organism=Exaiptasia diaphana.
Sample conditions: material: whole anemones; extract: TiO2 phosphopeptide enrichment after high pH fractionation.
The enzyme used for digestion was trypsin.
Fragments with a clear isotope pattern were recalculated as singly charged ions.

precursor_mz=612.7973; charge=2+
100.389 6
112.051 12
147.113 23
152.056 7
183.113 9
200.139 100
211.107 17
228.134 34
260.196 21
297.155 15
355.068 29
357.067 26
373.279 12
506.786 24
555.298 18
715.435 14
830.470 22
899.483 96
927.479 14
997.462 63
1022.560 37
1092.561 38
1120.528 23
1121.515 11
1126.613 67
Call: NLS(+79.97)DDNLLLK [almost certain, 99%]
Calculated mass: 1223.5799 Da | Explained intensity: 60% | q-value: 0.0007 | Source protein: Major facilitator superfamily (MFS) profile domain-containing protein (A0A913XUF0) | Protein positions: 169-178 | Species: Exaiptasia diaphana | Observed mass: 1223.580 Da
Peak identities: {"147.113": "y1", "260.196": "y2", "373.279": "y3", "715.435": "y6", "830.470": "y7", "997.462": "y8", "228.134": "b2", "899.483": "y8-H3PO4", "506.786": "y9-H3PO4 2+", "211.107": "b2-NH3", "297.155": "b3-H3PO4", "200.139": "a2"}